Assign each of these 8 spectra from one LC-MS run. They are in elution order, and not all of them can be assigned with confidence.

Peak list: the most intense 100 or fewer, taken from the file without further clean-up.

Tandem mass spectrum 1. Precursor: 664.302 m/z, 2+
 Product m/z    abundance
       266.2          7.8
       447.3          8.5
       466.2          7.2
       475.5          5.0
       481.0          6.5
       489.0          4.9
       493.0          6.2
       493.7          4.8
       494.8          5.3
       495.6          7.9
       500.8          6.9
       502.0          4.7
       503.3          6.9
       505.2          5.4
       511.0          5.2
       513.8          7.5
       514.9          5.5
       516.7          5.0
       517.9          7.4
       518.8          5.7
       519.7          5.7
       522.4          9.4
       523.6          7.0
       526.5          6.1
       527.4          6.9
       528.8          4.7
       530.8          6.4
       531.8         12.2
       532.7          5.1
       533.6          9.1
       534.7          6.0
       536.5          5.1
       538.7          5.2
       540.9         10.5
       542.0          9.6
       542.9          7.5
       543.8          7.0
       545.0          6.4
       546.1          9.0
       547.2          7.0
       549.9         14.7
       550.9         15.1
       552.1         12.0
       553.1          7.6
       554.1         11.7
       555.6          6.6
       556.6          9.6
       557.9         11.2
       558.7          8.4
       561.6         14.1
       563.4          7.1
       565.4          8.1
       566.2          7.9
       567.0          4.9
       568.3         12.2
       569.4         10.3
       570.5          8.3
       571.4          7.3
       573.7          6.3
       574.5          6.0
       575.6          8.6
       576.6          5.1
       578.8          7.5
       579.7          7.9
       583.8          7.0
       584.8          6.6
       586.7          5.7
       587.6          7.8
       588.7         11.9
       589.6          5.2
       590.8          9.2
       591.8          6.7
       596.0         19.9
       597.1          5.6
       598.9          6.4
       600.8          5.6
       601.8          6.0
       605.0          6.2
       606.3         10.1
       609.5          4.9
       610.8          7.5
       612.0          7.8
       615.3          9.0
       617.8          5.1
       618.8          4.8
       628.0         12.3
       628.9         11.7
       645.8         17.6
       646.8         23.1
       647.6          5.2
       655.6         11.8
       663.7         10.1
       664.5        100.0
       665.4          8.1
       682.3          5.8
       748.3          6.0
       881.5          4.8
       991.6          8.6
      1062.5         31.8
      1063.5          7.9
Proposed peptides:
1. HKAENGEN(deam)GTGGR - fair, 70%
2. HKAEN(deam)GENGTGGR - speculative, 5%
3. other - speculative, 25%
Interpreted peaks, taking the likeliest candidate: b2 266.2 | y5 447.3 | b4 466.2 | y11^2 531.8 | b5-17 563.4 | y12^2 596.0 | p-18^2 655.6 | b8 881.5 | y10 991.6 | y11 1062.5 | y11+i 1063.5

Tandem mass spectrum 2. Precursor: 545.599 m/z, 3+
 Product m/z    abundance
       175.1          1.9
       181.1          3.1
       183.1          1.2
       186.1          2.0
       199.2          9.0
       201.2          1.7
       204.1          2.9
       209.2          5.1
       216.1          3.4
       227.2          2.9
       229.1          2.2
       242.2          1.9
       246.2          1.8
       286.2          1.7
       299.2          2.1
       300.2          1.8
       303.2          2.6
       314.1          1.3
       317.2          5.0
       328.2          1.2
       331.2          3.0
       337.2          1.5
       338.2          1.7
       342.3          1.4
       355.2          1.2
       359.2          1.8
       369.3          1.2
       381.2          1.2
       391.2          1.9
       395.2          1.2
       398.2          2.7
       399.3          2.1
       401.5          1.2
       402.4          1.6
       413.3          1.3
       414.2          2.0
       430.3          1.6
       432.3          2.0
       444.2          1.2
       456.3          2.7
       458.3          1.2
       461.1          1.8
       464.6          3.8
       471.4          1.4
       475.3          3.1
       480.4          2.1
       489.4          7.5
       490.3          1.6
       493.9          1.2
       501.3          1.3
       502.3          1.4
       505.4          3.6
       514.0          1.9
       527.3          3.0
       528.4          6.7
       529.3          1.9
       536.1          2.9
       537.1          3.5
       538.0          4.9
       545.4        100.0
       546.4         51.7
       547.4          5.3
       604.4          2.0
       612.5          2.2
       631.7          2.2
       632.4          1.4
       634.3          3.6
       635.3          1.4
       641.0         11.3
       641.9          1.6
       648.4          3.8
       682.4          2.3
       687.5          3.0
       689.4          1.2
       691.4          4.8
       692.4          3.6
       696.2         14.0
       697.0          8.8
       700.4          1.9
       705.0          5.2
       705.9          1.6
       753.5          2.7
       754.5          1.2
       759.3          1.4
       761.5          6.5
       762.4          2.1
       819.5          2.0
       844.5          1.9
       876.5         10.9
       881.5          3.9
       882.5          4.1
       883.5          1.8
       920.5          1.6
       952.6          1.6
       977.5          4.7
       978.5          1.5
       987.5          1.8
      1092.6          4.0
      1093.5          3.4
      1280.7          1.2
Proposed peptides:
1. ILQGMN(deam)GTQSEGDRK - good, 95%
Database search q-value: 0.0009
Interpreted peaks: a2 199.2 | b2-18 209.2 | b2 227.2 | y2 303.2 | b3 355.2 | b4-17 395.2 | y8^2 461.1 | y4 475.3 | y9^2 489.4 | y5 604.4 | y11^2 612.5 | y12^2 641.0 | y6 691.4 | y13-18^2 or y13-17^2 696.2 | y13^2 705.0 | y14^2 761.5 | y7 819.5 | y8 920.5 | y9 977.5 | y9+i 978.5 | y10 1092.6 | y10+i 1093.5 | y12 1280.7

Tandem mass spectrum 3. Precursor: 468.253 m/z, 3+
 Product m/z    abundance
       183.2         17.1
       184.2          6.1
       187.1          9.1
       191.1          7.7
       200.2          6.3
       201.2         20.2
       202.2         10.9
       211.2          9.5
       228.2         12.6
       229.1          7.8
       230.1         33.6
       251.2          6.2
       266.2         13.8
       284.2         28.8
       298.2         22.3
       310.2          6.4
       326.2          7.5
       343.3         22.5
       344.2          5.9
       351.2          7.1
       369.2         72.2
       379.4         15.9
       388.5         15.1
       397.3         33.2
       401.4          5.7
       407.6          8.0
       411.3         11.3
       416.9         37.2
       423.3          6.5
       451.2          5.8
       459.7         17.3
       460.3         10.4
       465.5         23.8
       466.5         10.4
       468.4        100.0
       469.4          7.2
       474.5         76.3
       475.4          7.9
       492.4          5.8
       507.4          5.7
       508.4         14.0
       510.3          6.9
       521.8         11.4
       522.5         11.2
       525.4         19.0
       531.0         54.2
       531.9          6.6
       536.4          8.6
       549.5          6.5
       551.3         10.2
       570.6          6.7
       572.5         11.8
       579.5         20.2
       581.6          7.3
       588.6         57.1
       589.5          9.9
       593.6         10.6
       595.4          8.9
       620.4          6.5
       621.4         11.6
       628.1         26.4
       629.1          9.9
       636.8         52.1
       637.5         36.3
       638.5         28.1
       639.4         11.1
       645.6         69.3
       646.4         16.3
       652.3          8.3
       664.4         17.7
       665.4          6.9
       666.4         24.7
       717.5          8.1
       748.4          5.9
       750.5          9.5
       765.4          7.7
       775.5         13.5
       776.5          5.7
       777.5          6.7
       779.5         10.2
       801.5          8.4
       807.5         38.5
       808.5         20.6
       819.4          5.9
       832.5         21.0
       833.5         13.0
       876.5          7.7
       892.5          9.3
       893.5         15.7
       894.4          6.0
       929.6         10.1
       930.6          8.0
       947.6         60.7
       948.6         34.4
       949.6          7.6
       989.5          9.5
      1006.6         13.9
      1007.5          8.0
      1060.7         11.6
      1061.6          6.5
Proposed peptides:
1. INDLN(deam)GHLQIHK - firm, 98%
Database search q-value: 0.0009
Interpreted peaks: a2 200.2 | b2 228.2 | y2-18 266.2 | y2 284.2 | b3-17 326.2 | b3 343.3 | y6^2 388.5 | y3 397.3 | y7^2 416.9 | y8^2 474.5 | y4-18 507.4 | y4-17 508.4 | y4 525.4 | y9^2 531.0 | y10^2 588.6 | y5-17 621.4 | y5 638.5 | y5+i 639.4 | y11^2 645.6 | b7-17 748.4 | b7 765.4 | y6 775.5 | y6+i 776.5 | y7 832.5 | y7+i 833.5 | y8 947.6 | y8+i 948.6 | b9 1006.6 | b9+i 1007.5 | y9 1060.7 | y9+i 1061.6

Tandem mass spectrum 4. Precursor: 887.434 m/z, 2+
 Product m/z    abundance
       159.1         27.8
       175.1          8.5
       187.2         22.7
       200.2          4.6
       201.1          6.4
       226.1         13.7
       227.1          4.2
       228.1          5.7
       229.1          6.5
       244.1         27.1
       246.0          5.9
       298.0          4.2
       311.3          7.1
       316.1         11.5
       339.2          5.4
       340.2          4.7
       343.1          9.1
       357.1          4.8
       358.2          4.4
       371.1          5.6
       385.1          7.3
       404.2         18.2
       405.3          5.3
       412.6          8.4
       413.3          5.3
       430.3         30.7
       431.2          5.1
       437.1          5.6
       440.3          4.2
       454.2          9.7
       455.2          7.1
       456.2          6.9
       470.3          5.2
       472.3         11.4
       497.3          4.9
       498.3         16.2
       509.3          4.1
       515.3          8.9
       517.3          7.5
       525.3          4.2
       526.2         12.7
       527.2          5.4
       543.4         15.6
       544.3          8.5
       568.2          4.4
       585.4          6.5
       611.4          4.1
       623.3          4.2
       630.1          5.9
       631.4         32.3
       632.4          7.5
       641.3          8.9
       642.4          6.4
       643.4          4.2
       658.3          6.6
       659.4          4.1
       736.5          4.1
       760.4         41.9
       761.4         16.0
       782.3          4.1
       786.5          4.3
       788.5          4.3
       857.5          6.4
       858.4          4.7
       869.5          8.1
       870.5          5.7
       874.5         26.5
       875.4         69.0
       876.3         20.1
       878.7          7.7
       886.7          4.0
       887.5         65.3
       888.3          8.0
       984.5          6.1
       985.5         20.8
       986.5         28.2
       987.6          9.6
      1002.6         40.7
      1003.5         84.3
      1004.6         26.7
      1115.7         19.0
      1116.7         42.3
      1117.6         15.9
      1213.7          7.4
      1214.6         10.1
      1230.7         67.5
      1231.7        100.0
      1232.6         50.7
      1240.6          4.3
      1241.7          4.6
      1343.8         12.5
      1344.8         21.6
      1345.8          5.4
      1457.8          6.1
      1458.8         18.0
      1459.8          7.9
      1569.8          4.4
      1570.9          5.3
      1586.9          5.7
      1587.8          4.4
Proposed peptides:
1. SVENIDIQN(deam)ENLSAAR - fair, 80%
2. SVENIDIQNEN(deam)LSAAR - speculative, 15%
Interpreted peaks, taking the likeliest candidate: a2 159.1 | y1 175.1 | b2 187.2 | y2-17 229.1 | b3 316.1 | y4 404.2 | y4+i 405.3 | b4-17 413.3 | b4 430.3 | b4+i 431.2 | a5 515.3 | y5 517.3 | b5-18 525.3 | b5-17 526.2 | b5-17+i 527.2 | b5 543.4 | y6 631.4 | y6+i 632.4 | b6-17 641.3 | b6 658.3 | y7 760.4 | y7+i 761.4 | y8-18 857.5 | y8 875.4 | y8+i 876.3 | y9-18 985.5 | y9-17 or a9 986.5 | y9 1003.5 | y9+i 1004.6 | y10 1116.7 | y10+i 1117.6 | y11-18 1213.7 | y11-17 1214.6 | y11 1231.7 | y11+i 1232.6 | b11-17 1240.6 | y12 1344.8 | y12+i 1345.8 | b13 1457.8 | y13 1458.8 | y13+i 1459.8 | y14-18 1569.8 | y14-17 1570.9

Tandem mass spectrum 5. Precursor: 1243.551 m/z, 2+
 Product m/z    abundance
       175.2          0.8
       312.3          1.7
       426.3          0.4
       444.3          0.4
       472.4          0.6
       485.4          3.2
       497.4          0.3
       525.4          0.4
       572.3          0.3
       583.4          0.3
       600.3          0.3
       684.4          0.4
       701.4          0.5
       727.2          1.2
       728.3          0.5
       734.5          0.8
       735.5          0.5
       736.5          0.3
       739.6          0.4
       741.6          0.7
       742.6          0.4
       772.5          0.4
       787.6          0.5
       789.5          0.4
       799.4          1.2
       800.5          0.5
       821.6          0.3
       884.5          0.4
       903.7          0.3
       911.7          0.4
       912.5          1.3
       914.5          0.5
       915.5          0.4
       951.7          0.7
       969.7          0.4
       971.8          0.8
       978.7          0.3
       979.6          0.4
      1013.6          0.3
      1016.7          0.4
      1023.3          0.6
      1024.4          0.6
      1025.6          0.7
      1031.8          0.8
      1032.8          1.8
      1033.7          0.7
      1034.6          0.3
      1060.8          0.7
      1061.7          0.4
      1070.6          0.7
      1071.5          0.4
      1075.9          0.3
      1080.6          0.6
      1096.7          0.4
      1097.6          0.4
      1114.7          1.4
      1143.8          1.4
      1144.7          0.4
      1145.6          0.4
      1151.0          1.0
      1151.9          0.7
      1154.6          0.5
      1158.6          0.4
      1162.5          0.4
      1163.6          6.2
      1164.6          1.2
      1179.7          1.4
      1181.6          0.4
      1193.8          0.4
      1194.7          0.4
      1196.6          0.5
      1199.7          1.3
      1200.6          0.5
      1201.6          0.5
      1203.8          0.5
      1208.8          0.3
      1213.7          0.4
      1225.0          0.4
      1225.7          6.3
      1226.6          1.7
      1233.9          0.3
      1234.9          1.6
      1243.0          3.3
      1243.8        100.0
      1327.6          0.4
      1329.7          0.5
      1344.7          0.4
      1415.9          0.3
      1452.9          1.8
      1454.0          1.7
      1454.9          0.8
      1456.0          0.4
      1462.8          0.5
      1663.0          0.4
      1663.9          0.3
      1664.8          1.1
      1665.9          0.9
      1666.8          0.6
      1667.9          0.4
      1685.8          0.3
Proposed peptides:
1. SLAYIDHNMLQEGPENMDDHR with an M+1 precursor - firm, 99%
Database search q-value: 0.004
Interpreted peaks: y1 175.2 | y2 312.3 | y10^2 600.3 | a7 772.5 | y6 787.6 | b8 914.5 | y16^2 969.7 | y8 1013.6 | y9 1070.6 | y9+i 1071.5 | b10 1158.6 | y10-18 1181.6 | y11 1327.6 | b12 1415.9 | y14 1685.8

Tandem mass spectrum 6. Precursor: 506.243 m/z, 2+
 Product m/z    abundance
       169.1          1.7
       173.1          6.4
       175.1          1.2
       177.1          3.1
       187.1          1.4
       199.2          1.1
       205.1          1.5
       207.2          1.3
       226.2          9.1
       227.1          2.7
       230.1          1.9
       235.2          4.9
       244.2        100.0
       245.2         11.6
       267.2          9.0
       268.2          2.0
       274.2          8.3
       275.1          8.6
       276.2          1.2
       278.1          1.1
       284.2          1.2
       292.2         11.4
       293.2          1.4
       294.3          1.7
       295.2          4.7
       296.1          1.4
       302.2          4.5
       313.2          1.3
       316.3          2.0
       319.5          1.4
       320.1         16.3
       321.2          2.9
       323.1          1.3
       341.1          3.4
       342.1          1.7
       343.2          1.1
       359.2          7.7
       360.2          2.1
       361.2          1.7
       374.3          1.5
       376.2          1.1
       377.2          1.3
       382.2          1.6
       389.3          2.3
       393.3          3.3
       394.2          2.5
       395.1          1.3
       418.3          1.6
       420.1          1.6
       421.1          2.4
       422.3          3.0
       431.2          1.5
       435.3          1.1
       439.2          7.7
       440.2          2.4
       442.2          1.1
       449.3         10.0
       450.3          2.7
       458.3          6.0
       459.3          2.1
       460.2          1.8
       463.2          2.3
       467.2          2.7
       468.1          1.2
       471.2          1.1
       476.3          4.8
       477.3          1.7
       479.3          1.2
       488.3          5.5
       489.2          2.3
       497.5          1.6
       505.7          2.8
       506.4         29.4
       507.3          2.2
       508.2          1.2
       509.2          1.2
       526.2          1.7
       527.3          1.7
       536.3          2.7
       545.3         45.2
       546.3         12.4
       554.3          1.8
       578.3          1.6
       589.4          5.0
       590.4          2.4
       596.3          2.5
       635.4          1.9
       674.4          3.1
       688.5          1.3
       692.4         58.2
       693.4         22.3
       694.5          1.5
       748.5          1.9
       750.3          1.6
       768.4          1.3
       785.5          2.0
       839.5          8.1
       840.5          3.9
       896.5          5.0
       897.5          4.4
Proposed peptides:
1. N(deam)GFFSVDPK - firm, 98%
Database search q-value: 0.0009
Interpreted peaks: b2 173.1 | y2-18 226.2 | y2 244.2 | a3 292.2 | b3-18 302.2 | b3 320.1 | y3-18 341.1 | y3 359.2 | y3+i 360.2 | a4 439.2 | b4-18 449.3 | y4 458.3 | y4+i 459.3 | b4 467.2 | b5-18 536.3 | y5 545.3 | y5+i 546.3 | y6-18 674.4 | y6 692.4 | y6+i 693.4 | y7 839.5 | y7+i 840.5 | y8 896.5

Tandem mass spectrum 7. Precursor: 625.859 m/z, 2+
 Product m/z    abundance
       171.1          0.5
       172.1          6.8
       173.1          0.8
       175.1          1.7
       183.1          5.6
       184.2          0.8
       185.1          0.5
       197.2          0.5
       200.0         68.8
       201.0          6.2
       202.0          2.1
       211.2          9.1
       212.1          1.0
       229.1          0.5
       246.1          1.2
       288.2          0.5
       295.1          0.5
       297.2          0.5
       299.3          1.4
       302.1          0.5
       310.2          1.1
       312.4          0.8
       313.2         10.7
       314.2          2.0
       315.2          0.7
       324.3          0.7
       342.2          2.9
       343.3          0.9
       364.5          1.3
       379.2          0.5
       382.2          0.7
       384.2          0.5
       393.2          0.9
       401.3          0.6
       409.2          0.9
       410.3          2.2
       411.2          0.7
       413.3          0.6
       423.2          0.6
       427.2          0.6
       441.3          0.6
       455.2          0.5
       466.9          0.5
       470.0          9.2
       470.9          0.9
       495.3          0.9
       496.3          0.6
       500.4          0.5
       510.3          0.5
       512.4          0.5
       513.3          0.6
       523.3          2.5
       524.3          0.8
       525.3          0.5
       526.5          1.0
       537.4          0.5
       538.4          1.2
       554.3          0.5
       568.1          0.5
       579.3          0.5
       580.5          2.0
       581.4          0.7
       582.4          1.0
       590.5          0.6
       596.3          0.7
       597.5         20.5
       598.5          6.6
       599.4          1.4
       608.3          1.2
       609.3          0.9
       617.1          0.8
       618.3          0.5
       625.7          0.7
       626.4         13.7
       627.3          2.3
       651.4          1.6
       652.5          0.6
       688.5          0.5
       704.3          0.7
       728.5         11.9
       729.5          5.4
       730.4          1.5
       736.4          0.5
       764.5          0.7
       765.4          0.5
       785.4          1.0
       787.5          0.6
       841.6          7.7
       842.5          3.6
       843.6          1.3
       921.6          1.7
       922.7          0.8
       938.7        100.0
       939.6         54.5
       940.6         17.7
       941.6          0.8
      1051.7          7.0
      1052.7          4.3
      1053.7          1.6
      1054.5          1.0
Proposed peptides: no reliable match

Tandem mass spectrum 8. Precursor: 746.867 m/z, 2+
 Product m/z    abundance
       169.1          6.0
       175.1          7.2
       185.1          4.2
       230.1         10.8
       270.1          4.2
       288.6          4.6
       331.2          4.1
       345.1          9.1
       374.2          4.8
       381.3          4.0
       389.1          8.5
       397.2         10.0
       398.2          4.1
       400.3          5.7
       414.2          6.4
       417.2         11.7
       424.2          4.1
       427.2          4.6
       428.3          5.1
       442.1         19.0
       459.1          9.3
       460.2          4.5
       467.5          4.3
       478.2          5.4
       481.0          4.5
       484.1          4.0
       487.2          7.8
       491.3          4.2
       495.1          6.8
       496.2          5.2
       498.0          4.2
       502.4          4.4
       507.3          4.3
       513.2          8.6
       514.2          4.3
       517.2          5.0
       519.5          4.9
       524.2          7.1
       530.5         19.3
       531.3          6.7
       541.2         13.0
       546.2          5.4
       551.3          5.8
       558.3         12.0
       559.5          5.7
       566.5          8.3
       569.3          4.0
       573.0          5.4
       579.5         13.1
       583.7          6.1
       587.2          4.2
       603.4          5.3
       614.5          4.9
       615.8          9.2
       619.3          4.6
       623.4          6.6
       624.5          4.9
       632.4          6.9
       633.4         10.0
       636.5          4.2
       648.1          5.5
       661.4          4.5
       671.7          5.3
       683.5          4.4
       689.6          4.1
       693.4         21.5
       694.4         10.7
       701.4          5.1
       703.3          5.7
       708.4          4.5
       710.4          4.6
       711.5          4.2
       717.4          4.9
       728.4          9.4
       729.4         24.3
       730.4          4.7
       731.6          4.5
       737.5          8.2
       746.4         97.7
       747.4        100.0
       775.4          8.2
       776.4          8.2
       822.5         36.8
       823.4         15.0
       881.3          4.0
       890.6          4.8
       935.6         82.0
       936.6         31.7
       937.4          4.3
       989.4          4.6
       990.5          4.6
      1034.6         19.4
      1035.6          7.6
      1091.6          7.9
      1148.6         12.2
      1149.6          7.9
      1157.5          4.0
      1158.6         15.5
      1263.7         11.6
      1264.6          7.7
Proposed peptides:
1. NN(deam)DNVIEYILER - fair, 65%
2. N(deam)NDNVIEYILER - speculative, 30%
Interpreted peaks, taking the likeliest candidate: y1 175.1 | b2 230.1 | b3 345.1 | y3-17 400.3 | y3 417.2 | b4-17 442.1 | b4 459.1 | y4 530.5 | y4+i 531.3 | b5-17 541.2 | b5 558.3 | b5+i 559.5 | y10^2 632.4 | y5 693.4 | y5+i 694.4 | y6 822.5 | y6+i 823.4 | y7 935.6 | y7+i 936.6 | y8 1034.6 | y8+i 1035.6 | y9 1148.6 | y9+i 1149.6 | y10 1263.7 | y10+i 1264.6

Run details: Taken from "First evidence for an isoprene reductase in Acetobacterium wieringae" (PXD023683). Recorded for this sample: organism: enrichment culture (Acetobacterium wieringae and Comamonas sp.); material: cells; medium: H2/bicarbonate minimal medium; treatment: no isoprene; time: 10 days. Proteolytic enzyme: trypsin. MS/MS on Orbitrap Fusion Lumos, fragmentation by HCD. Fragment m/z values are accurate only to about 0.5.